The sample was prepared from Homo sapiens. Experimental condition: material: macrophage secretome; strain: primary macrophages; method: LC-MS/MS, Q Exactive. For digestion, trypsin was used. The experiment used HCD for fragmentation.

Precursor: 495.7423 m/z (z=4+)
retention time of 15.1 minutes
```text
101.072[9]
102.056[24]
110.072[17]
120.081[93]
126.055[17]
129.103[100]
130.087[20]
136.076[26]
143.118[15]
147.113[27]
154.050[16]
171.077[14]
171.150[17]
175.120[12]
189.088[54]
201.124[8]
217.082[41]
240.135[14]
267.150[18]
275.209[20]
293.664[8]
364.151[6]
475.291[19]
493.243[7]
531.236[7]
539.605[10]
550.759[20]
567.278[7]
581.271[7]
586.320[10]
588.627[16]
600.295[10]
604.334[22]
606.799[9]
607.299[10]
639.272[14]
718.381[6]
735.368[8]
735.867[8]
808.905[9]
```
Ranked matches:
1. SEFFEKHGEEGVEAEKK, secure
Molecular formula: C87H130N22O31 | Calculated monoisotopic mass: 1978.9272 Da | Mass error: +6.5 ppm | Bonds covered: 9 of 16 | Source protein: Damage-control phosphatase ARMT1 (ARMT1, Q9H993) | Neutral mass: 1978.940 Da
Peak identities: 147.113 = y1 | 275.209 = y2 | 475.291 = y4 | 604.334 = y5 | 606.799 = y11²⁺ | 735.368 = y13²⁺ | 808.905 = y14²⁺ | 539.605 = y14³⁺ | 588.627 = y15³⁺ | 217.082 = b2 | 364.151 = b3 | 639.272 = b11²⁺ | 129.103 = y1-H2O | 130.087 = y1-NH3 | 586.320 = y5-H2O | 293.664 = y5-H2O²⁺ | 189.088 = a2 | 102.056 = imm E | 110.072 = imm H | 120.081 = imm F | 607.299 = y11²⁺ M+1 | 735.867 = y13²⁺ M+1